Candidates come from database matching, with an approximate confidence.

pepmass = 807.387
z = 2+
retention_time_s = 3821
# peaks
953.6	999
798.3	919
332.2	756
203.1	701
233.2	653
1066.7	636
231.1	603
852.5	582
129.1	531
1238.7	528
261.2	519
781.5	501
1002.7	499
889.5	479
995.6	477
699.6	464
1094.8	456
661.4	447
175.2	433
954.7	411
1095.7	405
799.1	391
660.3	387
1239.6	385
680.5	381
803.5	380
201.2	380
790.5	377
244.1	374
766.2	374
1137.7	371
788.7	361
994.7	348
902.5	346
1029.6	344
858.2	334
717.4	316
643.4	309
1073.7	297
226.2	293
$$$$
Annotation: y1 +R at 175.2 | y5 at 680.5 | y6 +T at 781.5 | y7 +A at 852.5 | y8 +T at 953.6 | y9 +L at 1066.7 | y10 +A at 1137.7 | y12²⁺ +PY at 699.6 | b6 at 661.4 | b6-H2O at 643.4 | precursor-H2O²⁺ at 798.3 | y8 isotope at 954.7
Peptide: DTPYALTATQM[Oxidation]MVR
Chance of being right: 55%
Lower-ranked matches: DTPYALTATQMM[Oxidation]VR - 45%
Protein match: Uncharacterized protein (TGME49_289990, S8G8D8)
Protein positions: 489-502
Species: Toxoplasma gondii
Neutral mass: 1612.759 Da

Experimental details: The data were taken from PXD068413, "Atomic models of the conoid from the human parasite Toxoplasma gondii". Sampled organism(s): Toxoplasma gondii. Proteins were digested with trypsin. MS used: Orbitrap Eclipse. MS2 resolution: low (0.5 m/z tolerance).